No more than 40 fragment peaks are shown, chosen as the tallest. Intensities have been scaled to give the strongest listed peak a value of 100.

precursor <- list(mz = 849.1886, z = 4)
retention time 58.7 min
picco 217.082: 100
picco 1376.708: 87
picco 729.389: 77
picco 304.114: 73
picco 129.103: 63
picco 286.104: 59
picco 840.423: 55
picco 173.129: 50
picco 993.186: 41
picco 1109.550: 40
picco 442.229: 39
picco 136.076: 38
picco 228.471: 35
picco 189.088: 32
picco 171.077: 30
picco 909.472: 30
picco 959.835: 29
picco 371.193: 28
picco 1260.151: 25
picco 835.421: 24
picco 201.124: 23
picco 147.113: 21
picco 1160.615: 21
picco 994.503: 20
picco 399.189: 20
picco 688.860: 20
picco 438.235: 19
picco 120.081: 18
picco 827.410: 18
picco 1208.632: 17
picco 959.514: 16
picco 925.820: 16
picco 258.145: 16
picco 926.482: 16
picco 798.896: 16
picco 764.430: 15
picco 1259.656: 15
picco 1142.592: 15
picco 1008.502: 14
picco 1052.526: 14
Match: TDSITTGTVSTVKN[Deamidated]GLPTDKPAVTEDVNIYQK (0.80)
Observed mass: 3392.725 Da
Assigned peaks: 217.082 (b2), 1376.708 (y12), 304.114 (b3), 129.103 (y1-H2O), 286.104 (b3-H2O), 173.129 (int. SI-CO), 993.186 (y28+++), 1109.550 (y9), 442.229 (int. PTDK), 136.076 (Imm-Y), 189.088 (a2), 909.472 (y16++), 1260.151 (y23++ 13C), 201.124 (int. SI), 147.113 (y1), 399.189 (b4-H2O), 688.860 (y12++), 438.235 (y3), 1208.632 (y10), 959.514 (y27+++), 925.820 (y26+++), 258.145 (y2-NH3), 764.430 (y6), 1259.656 (y23++), 1008.502 (y8)

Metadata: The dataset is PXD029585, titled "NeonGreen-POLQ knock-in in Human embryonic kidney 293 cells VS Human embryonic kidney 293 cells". The sample analysed here came from Homo sapiens. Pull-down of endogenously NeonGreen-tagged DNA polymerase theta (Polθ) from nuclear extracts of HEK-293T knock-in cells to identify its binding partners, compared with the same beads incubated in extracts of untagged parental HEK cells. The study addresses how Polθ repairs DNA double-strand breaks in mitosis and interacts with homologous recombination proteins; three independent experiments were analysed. Sample conditions: strain: HEK-293T; material: nuclear extract; extract: mNeonGreen-Trap immunoprecipitation. The proteins underwent trypsin digestion. MS/MS on Orbitrap Exploris 480, fragmentation by HCD.